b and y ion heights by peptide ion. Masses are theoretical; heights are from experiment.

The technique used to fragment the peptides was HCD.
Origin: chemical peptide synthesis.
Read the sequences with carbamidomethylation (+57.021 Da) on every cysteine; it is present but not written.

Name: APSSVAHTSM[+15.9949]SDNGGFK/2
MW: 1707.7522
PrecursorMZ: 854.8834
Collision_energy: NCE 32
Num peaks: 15
169.097 32 b2
256.129 45 b3
408.224 72 y4
442.230 54 b5
513.267 39 b6
522.267 100 y5
598.754 40 y11^2+
650.326 50 b7
724.326 38 y7
727.322 40 y14^2+
819.365 75 y16^2+
958.393 62 y9
1059.441 79 y10
1196.500 88 y11
1267.537 80 y12

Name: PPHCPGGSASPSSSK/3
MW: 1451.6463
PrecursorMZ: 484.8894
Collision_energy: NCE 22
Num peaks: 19
253.134 38 y5^2+
296.650 23 y6^2+
323.642 31 b6^2+
352.153 33 b7^2+
395.669 56 b8^2+
431.187 42 b9^2+
474.703 49 b10^2+
481.233 54 y11^2+
492.202 22 b4
505.262 100 y5
561.248 9 y12^2+
592.294 72 y6
663.331 37 y7
678.304 10 y14^2+
703.298 14 b7
750.363 12 y8
790.330 14 b8
807.384 15 y9
861.367 18 b9

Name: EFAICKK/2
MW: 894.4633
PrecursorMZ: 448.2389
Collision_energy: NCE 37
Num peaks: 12
147.113 19 y1
274.665 7 y4^2+
275.208 39 y2
277.118 10 b2
310.183 9 y5^2+
348.155 4 b3
383.718 5 y6^2+
435.238 100 y3
548.323 40 y4
619.360 57 y5
749.365 2 b6
766.428 4 y6

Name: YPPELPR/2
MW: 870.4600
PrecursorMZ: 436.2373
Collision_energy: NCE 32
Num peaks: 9
175.119 3 y1
261.123 5 b2
272.172 4 y2
306.179 19 y5^2+
354.706 38 y6^2+
385.256 11 y3
514.298 6 y4
611.351 100 y5
708.404 6 y6

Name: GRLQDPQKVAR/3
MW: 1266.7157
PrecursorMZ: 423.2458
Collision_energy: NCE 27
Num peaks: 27
175.119 3 y1
214.130 1 b2
228.140 1 b4^2+
237.163 2 y4^2+
246.156 3 y2
285.653 1 b5^2+
301.193 1 y5^2+
327.214 1 b3
334.180 2 b6^2+
345.224 16 y3
349.719 100 y6^2+
398.209 1 b7^2+
407.233 1 y7^2+
455.272 3 b4
462.257 1 b8^2+
471.262 1 y8^2+
473.319 26 y4
511.791 1 b9^2+
527.804 1 y9^2+
547.309 1 b10^2+
570.299 80 b5
601.378 9 y5
667.352 2 b6
698.431 2 y6
795.411 4 b7
813.458 1 y7
923.506 1 b8

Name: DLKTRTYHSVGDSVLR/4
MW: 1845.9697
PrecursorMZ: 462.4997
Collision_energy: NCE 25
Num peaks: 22
175.119 18 y1
229.118 5 b2
237.655 7 y4^2+
288.203 32 y2
339.182 9 b8^3+
368.193 22 b9^3+
387.271 15 y3
401.216 25 b10^3+
420.223 23 b11^3+
458.565 24 b12^3+
474.303 37 y4
487.576 8 b13^3+
497.595 10 y13^3+
508.270 34 b8^2+
540.294 44 y14^3+
551.786 55 b9^2+
589.330 13 y5
601.320 14 b10^2+
629.831 8 b11^2+
646.352 100 y6
687.344 13 b12^2+
730.860 8 b13^2+

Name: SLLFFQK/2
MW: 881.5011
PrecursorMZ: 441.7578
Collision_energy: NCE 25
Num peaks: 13
147.113 3 y1
201.123 43 b2
275.171 6 y2
285.158 1 y4^2+
314.207 7 b3
341.700 7 y5^2+
398.242 1 y6^2+
422.240 17 y3
461.276 1 b4
569.308 44 y4
608.344 1 b5
682.392 100 y5
795.476 2 y6